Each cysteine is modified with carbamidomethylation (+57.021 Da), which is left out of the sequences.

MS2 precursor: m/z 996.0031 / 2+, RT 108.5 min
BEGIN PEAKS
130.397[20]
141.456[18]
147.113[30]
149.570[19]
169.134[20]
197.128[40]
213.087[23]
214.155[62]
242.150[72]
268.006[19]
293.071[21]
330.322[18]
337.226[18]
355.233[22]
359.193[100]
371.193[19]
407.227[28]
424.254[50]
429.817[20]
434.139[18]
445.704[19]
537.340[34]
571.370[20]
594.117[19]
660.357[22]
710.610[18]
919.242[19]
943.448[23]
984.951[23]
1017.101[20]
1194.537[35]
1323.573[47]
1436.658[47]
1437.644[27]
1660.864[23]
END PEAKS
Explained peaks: 147.113 y1, 359.193 y3, 660.357 y6, 1194.537 y11, 1323.573 y12, 1436.658 y13, 242.150 b2, 355.233 b3, 337.226 b3-H2O, 424.254 b4-H2O, 537.340 b5-H2O, 214.155 a2, 213.087 int PD
Top hit: QIISILESMSNDTSLPDK
Probability correct: 90%
Alternatives: n/a
Chemical formula: C84H143N21O32S | Monoisotopic mass: 1989.9929 Da | Precursor error: -0.6 ppm | Matched intensity: 54% | Cleavages seen: 8 of 17 | Protein: Mitogen-activated protein kinase kinase kinase 20 (MAP3K20, Q9NYL2) | Protein positions: 255-272 | Protein's organism: Homo sapiens | Measured neutral mass: 1989.992 Da | Order taken from the database: Q1-I2, S4-I5, S8-D12, T13-L15, P16-D17

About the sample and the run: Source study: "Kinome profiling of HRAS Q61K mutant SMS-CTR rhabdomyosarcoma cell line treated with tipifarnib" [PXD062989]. Source species: Homo sapiens. Sample details: strain: SMS-CTR; material: rhabdomyosarcoma cell line; genotype: HRAS Q61K mutant; extract: multiplexed kinase inhibitor bead enrichment. Peptides were produced with trypsin as the protease. The spectra come from Q Exactive HF, and fragmentation was by HCD.